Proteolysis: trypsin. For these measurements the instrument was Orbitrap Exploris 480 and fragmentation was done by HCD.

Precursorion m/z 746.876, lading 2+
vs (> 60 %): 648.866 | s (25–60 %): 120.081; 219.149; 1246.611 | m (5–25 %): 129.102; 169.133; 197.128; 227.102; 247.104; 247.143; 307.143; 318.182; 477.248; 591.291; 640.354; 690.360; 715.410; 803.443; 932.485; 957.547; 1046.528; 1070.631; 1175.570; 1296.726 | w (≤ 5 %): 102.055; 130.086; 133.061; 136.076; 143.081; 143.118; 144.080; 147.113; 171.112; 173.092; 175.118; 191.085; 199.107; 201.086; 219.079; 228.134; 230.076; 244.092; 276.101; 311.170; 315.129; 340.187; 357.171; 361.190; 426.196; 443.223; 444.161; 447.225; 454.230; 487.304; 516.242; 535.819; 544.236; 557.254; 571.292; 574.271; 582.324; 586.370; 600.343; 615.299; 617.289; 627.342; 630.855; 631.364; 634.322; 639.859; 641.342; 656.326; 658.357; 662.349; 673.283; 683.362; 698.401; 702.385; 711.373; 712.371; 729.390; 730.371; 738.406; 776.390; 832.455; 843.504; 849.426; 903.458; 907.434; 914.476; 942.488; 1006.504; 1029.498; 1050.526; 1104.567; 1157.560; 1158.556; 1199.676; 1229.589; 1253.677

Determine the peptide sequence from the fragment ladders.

The precursor has m/z 746.876 and charge 2+, which gives a neutral mass of 1491.737 Da.

y ions read from the C-terminal end; the starting point is water plus a proton (19.018):
y1 147.113: +128.095 = K
y2 307.143: +160.030 = C(+57.02)
y4 477.248: +170.105 = a gap consistent with A + V, or G + L/I
y5 591.291: +114.043 = N
y6 690.360: +99.069 = V
y7 803.443: +113.083 = L/I
y8 932.485: +129.042 = E
y9 1046.528: +114.043 = N
y10 1175.570: +129.042 = E
y11 1246.611: +71.041 = A
Final y -> MH+: 246.13 = a gap consistent with F + V

The b series is read from the N-terminus and starts from a proton (1.007):
b2 247.143: +246.136 = a gap consistent with F + V
b3 318.182: +71.039 = A
b4 447.225: +129.043 = E

These steps get as far as <gap 246.136>AENELVN<gap 170.105>C[Carbamidomethyl]K, leaving the gaps open. Read L as L or I.

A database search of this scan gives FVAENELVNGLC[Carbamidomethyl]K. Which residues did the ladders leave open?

The gap of 246.136 is FV, calculated 246.137.
The gap of 170.105 is GL, calculated 170.106.
Whole peptide: calculated 1491.739 Da, measured 1491.737.

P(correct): 99%
What each peak is:
147.113 → y1 +K
307.143 → y2 +C[Carbamidomethyl]
477.248 → y4 +GL
591.291 → y5 +N
690.360 → y6 +V
803.443 → y7 +L
932.485 → y8 +E
1046.528 → y9 +N
1175.570 → y10 +E
1246.611 → y11 +A
247.143 → b2 +FV
318.182 → b3 +A
447.225 → b4 +E
129.102 → y1-H2O
130.086 → y1-NH3
914.476 → y8-H2O
1029.498 → y9-NH3
1157.560 → y10-H2O
1229.589 → y11-NH3
615.299 → y11-NH3++
544.236 → b5-NH3
673.283 → b6-NH3
219.149 → a2
143.118 → int(VA-CO)
171.112 → int(VA)
173.092 → int(AE-CO)
201.086 → int(AE)
244.092 → int(EN)
315.129 → int(AEN)
102.055 → E immonium
120.081 → F immonium